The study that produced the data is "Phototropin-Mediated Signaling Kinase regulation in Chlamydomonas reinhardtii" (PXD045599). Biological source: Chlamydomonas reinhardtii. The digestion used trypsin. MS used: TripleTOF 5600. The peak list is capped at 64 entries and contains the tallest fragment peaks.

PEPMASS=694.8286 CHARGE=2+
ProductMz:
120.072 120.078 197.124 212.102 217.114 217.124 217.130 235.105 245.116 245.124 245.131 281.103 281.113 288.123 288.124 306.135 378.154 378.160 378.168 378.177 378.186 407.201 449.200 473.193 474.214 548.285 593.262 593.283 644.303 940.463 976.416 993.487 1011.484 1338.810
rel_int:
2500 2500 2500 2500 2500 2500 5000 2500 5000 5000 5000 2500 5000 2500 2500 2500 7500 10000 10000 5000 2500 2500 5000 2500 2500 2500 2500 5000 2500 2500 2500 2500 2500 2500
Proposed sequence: TGETGFLSFAPFD
Probability: 90%
Modifications: none | Monoisotopic mass: 1387.6296 Da | Share of listed intensity explained: 26% | Backbone bonds with an ion: 5 of 12 | Source protein: Chlorophyll a-b binding protein, chloroplastic (CHLRE_12g508750v5, A8IKC8) | Position in protein: 132-144 | Peptide ends: one end was not made by the enzyme
Ions assigned:
y_2	281.113
b_3	288.123
y_3	378.168
y_4	449.200
b_6	593.262
b_9	940.463
b_10-H2O	993.487
b_10	1011.484